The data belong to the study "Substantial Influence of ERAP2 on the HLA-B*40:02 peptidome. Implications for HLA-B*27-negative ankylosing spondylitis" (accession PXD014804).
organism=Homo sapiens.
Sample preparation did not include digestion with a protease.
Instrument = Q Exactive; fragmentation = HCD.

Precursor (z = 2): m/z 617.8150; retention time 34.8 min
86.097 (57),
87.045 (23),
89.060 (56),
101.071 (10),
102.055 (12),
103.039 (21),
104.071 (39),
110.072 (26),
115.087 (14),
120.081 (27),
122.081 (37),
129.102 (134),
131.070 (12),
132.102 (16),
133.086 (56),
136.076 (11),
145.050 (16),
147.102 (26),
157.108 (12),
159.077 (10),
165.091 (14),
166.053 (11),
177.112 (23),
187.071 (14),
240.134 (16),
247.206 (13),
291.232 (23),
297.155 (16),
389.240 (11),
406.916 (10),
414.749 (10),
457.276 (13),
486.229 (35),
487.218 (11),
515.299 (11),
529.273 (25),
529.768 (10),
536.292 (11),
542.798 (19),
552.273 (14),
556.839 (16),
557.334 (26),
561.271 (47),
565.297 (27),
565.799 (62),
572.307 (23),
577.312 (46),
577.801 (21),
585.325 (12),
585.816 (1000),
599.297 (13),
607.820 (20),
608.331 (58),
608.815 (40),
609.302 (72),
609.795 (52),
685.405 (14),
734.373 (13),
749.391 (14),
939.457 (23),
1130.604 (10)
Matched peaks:
132.102 → y1
749.391 → y6
486.229 → b4
552.273 → b9^2
585.325 → y5-NH3
487.218 → b8-NH3^2
585.816 → parent-CH4SO^2
608.815 → parent-H2O^2
609.302 → parent-NH3^2
86.097 → immonium L/I
102.055 → immonium E
Best match: REAEM[+15.9949]RNSIL
Confidence in the match: 60%